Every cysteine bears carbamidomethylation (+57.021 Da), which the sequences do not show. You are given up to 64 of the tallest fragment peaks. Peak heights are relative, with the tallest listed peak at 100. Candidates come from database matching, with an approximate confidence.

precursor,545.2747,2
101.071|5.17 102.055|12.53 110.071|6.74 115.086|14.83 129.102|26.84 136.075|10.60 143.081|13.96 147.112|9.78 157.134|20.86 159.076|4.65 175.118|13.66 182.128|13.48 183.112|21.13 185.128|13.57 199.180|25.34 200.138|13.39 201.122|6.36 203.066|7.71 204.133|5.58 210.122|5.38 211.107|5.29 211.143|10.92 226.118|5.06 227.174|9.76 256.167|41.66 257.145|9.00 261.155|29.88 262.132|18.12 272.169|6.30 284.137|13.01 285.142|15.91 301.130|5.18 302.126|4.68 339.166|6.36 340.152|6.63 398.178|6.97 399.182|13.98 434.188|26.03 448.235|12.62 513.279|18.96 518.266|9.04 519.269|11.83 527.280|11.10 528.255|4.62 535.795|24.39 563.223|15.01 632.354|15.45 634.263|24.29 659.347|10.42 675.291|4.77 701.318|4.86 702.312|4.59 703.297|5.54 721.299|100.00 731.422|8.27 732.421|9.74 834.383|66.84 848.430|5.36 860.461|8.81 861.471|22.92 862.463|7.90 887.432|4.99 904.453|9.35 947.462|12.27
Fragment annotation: 721.299 [y7]; 834.383 [y8]; 256.167 [b3]; 129.102 [y1-H2O]; 434.188 [y4]; 634.263 [y6]; 563.223 [y5]; 115.086 [a2]; 143.081 [b2]; 102.055 [E immonium]; 947.462 [y9]; 147.112 [y1]; 703.297 [y7-H2O]
Best candidate: AAIISAEGDS[+27.9949]K
Certainty: fairly confident
Mods: formylation on S10 | Elemental formula: C45H76N12O19 | Precursor error: -0.1 ppm | Matched intensity: 40% | Backbone bonds with an ion: 7 of 10 | From protein: Prohibitin 1 (Phb1, P67778) | Species: Mus musculus | Measured neutral mass: 1088.535 Da

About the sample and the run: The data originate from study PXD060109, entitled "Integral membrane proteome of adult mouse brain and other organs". Organism(s): Mus musculus. Experimental condition: genotype: wild type; material: heart; extract: integral membrane fraction (carbonate-extracted); time: adult. The protease here was trypsin.